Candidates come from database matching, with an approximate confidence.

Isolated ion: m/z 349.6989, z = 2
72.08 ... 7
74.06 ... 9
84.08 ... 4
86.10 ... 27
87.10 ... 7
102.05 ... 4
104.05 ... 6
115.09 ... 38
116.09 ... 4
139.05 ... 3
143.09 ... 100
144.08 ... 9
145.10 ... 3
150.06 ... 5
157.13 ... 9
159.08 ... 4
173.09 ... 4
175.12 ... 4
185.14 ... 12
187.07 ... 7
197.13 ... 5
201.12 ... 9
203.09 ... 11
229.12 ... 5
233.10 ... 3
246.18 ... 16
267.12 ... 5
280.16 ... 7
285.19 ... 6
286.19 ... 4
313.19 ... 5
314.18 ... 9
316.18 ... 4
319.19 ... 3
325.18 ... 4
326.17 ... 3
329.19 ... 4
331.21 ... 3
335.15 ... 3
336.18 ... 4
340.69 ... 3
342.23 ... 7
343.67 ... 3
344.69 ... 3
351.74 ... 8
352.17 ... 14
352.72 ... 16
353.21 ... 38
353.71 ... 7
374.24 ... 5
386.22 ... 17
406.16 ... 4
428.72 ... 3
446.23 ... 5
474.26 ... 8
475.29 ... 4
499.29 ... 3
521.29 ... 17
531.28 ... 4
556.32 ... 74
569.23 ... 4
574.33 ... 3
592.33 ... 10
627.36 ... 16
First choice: AAGINPR
How sure: 95%
Other possibilities: -
PTMs: none
Chemical formula: C29H51N11O9
Precursor mass error: -5.5 ppm
Backbone bonds with an ion: 5 of 6
Protein: Tricarboxylate transport protein TctC (PP_1418, Q88N00)
Species: Pseudomonas putida
Order taken from the database: N5-P6
Identified fragments:
72.08 ... 7 "?"
74.06 ... 9 "?"
84.08 ... 4 "?"
86.10 ... 27 "imm L/I"
87.10 ... 7 "imm L/I M+1"
102.05 ... 4 "?"
104.05 ... 6 "?"
115.09 ... 38 "a2"
116.09 ... 4 "a2 M+1"
139.05 ... 3 "?"
143.09 ... 100 "?"
144.08 ... 9 "?"
145.10 ... 3 "?"
150.06 ... 5 "?"
157.13 ... 9 "?"
159.08 ... 4 "?"
173.09 ... 4 "?"
175.12 ... 4 "y1"
185.14 ... 12 "?"
187.07 ... 7 "?"
197.13 ... 5 "?"
201.12 ... 9 "?"
203.09 ... 11 "?"
229.12 ... 5 "?"
233.10 ... 3 "?"
246.18 ... 16 "?"
267.12 ... 5 "?"
280.16 ... 7 "?"
285.19 ... 6 "a4"
286.19 ... 4 "?"
313.19 ... 5 "b4"
314.18 ... 9 "y6^2"
316.18 ... 4 "?"
319.19 ... 3 "?"
325.18 ... 4 "internal INP"
326.17 ... 3 "?"
329.19 ... 4 "?"
331.21 ... 3 "?"
335.15 ... 3 "?"
336.18 ... 4 "?"
340.69 ... 3 "?"
342.23 ... 7 "?"
343.67 ... 3 "?"
344.69 ... 3 "?"
351.74 ... 8 "?"
352.17 ... 14 "?"
352.72 ... 16 "?"
353.21 ... 38 "?"
353.71 ... 7 "?"
374.24 ... 5 "?"
386.22 ... 17 "y3"
406.16 ... 4 "?"
428.72 ... 3 "?"
446.23 ... 5 "?"
474.26 ... 8 "?"
475.29 ... 4 "?"
499.29 ... 3 "y4"
521.29 ... 17 "?"
531.28 ... 4 "?"
556.32 ... 74 "y5"
569.23 ... 4 "?"
574.33 ... 3 "?"
592.33 ... 10 "?"
627.36 ... 16 "y6"

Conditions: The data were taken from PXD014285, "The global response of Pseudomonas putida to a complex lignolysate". In terms of species, the sample is from Pseudomonas putida KT2440. Cell pellet proteins extracted, quantified by BioRad DC assay, reduced, alkylated, trypsin digested; 20 ug peptides analysed on Agilent 1290 UHPLC coupled to 6550 iFunnel Q-TOF. Conditions of this sample: strain: KT2440; material: cell pellet; time: 10 hours. Proteolytic enzyme: trypsin. Tandem mass spectra were obtained on 6550 iFunnel Q-TOF LC/MS.